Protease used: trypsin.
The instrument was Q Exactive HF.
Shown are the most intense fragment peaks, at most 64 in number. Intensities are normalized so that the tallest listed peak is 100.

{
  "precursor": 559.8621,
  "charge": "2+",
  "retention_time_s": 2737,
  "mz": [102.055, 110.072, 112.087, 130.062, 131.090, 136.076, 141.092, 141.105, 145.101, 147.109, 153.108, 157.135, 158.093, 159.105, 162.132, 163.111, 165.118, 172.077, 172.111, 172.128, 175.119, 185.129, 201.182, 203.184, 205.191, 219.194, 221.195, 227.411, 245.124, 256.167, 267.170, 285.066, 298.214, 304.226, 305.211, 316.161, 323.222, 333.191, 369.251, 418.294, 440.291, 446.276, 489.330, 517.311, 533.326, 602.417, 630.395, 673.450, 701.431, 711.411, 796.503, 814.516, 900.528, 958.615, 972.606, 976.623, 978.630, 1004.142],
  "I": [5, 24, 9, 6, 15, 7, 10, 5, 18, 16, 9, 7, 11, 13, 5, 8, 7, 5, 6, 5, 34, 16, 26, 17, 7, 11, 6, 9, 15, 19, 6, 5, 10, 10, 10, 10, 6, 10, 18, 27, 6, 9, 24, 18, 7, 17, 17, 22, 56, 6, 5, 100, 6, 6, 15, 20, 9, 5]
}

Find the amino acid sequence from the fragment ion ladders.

The precursor's neutral mass is 1117.710 Da, given m/z 559.8621 and charge 2+.

Reading from the C-terminal end, the y series starts at water plus a proton (19.018):
y1 175.119: +156.101 = R
y3 333.191: +158.072 = a gap that may be A + S, or G + T (this step gives no order)
y4 446.276: +113.085 = L/I
y5 517.311: +71.035 = A
y6 630.395: +113.084 = L/I
y7 701.431: +71.036 = A
Intact peptide (MH+) less the final y ion: 417.29 = L/I with the terminal +304.21

Reading the b ions from the N-terminus, with a proton (1.007) as the start:
b1 418.294: +417.287 = L/I with the terminal +304.21
b2 489.330: +71.036 = A
b3 602.417: +113.087 = L/I
b4 673.450: +71.033 = A

From these steps alone: [+304.2054]-LALAL[158.072]R. I and L are not distinguished.

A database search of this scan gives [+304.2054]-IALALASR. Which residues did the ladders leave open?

Gap 158.072 -> AS (158.069)
The peptide's calculated mass is 1117.713 Da.

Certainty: 98%
Interpreted peaks: 112.087 [R-17 immonium], 158.093 [y1-17], 175.119 [y1], 245.124 [y2-17], 256.167 [internal ALA], 298.214 [internal LAL], 305.211 [whole tag], 316.161 [y3-17], 333.191 [y3], 369.251 [internal ALAL], 418.294 [b1], 446.276 [y4], 489.330 [b2], 517.311 [y5], 602.417 [b3], 630.395 [y6], 673.450 [b4], 701.431 [y7]